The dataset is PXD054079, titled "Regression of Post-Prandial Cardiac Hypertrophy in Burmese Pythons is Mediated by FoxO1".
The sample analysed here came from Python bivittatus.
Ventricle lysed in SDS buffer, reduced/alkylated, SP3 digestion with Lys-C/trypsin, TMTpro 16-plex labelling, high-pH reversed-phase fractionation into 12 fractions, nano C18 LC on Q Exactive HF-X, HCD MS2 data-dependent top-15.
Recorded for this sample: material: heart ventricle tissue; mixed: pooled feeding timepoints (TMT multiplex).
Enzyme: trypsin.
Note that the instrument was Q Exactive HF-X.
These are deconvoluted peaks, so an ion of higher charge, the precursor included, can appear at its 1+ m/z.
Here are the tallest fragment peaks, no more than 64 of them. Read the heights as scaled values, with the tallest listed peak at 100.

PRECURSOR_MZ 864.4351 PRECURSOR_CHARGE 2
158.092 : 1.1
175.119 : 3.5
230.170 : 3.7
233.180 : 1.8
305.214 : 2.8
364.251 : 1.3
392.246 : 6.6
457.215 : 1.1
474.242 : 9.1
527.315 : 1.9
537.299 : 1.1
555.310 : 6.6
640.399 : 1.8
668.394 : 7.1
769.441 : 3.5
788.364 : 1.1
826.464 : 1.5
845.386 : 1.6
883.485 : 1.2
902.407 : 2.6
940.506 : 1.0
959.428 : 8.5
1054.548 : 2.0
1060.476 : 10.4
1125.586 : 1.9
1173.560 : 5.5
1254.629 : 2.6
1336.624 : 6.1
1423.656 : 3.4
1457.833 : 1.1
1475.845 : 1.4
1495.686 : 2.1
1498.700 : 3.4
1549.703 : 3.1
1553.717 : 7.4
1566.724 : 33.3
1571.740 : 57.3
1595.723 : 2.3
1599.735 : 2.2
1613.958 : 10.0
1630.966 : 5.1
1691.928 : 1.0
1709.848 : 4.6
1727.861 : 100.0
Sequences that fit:
1. (tmtpro)-SYLTGGGGGAEGGGGAR [0.99]
Mods: a TMTpro tag on the N-terminus | Molecular formula: C65[13C]7H115N21[15N]2O26 | Monoisotopic mass: 1726.8559 Da | Organism: Python bivittatus | Precursor neutral mass: 1726.856 Da | Residues whose order the peaks leave open: G12-A16
What each peak is:
| m/z | ion |
|---|---|
| 158.092 | y1-NH3 |
| 175.119 | y1 |
| 305.214 | intact tag |
| 364.251 | a1 |
| 392.246 | b1 |
| 457.215 | y6-NH3 |
| 474.242 | y6 |
| 527.315 | a2 |
| 537.299 | b2-H2O |
| 555.310 | b2 |
| 640.399 | a3 |
| 668.394 | b3 |
| 769.441 | b4 |
| 788.364 | y10 |
| 826.464 | b5 |
| 845.386 | y11 |
| 883.485 | b6 |
| 902.407 | y12 |
| 940.506 | b7 |
| 959.428 | y13 |
| 1054.548 | b9 |
| 1060.476 | y14 |
| 1125.586 | b10 |
| 1173.560 | y15 |
| 1254.629 | b11 |
| 1336.624 | y16 |
| 1727.861 | precursor |